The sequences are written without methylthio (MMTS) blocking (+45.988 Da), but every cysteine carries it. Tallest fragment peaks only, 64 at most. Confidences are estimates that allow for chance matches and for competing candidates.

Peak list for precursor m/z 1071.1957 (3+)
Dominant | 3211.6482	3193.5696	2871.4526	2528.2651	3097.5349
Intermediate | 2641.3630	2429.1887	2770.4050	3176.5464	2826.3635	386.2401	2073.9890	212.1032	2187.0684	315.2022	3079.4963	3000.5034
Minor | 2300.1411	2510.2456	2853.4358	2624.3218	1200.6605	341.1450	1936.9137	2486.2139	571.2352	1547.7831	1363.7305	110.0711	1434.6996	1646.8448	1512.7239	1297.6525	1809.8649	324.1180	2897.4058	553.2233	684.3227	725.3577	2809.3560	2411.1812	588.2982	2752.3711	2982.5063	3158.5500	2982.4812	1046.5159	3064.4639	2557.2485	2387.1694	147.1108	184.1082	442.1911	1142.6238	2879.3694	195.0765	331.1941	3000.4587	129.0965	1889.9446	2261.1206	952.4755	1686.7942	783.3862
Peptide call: not identified
Measured neutral mass: 3210.565 Da

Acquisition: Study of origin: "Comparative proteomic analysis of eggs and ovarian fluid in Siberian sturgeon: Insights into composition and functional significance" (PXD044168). Taxon: Acipenser baerii. The digestion used trypsin. The mass spectrometer was Orbitrap Exploris 480.